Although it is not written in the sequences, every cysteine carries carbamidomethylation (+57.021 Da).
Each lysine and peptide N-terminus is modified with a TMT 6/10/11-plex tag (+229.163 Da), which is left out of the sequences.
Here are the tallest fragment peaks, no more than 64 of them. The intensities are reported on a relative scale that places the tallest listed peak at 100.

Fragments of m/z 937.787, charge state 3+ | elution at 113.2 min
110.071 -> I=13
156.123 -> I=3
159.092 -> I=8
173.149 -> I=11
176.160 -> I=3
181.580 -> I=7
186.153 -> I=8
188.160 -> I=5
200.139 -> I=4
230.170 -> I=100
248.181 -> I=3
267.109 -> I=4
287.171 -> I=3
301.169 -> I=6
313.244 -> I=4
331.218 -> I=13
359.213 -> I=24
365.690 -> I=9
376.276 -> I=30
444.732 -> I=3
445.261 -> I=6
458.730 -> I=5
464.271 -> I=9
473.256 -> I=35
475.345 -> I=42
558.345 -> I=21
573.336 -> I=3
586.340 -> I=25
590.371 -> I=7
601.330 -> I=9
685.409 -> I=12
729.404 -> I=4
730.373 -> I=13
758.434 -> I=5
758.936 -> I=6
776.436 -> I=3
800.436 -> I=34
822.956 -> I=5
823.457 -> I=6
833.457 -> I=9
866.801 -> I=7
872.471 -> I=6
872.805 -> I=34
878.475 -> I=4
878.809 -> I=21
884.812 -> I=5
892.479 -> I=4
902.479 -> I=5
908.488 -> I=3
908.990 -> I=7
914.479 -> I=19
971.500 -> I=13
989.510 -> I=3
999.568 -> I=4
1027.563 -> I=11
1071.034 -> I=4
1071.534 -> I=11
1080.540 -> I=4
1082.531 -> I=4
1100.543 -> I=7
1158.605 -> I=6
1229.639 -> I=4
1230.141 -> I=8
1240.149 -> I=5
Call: ENIVDNIMKES[+79.9663]S[+79.9663]GGEDVK
Reliability: 0.99
Modifications: phosphorylation on S11 and phosphorylation on S12
Formula: C104[13C]12H196N25[15N]3O45P2S
Theoretical neutral mass: 2810.3419 Da
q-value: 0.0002
Protein: Rab GTPase activator, putative (PF3D7_1467900, Q8IKF8)
Neutral mass: 2810.339 Da
Identified fragments: 230.170 is whole tag, 331.218 is a1, 359.213 is b1, 376.276 is y1, 445.261 is a2, 473.256 is b2, 475.345 is y2, 558.345 is a3, 586.340 is b3, 590.371 is y3, 685.409 is b4, 758.434 is b9++, 758.936 is b9++ 13C, 776.436 is y5, 800.436 is b5, 822.956 is b10++, 823.457 is b10++ 13C, 833.457 is y6, 902.479 is y7-H3PO4, 914.479 is b6, 999.568 is a7, 1027.563 is b7, 1158.605 is b8

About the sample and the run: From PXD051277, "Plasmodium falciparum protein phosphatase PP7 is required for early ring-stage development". Taxon: Plasmodium falciparum 3D7. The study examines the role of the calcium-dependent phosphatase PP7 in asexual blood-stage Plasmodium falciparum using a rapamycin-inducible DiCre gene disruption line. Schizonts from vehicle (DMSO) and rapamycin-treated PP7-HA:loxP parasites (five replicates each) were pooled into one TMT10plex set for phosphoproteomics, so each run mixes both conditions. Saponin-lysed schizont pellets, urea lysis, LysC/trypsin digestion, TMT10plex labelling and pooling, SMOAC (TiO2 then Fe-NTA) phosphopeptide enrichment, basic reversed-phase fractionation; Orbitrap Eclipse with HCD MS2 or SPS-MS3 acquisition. Conditions of this sample: strain: 3D7 DiCre PP7-HA:loxP; material: schizonts (saponin-lysed parasite pellet); medium: RPMI 1640 with Albumax II in human erythrocytes; extract: SMOAC phosphopeptide enrichment, basic reversed-phase fractionation; tmt channels: vehicle (DMSO) vs rapamycin-induced PP7 disruption, 5 each; fraction: fraction 4. Proteins were digested with trypsin. Mass spectrometer Orbitrap Eclipse, fragmentation HCD.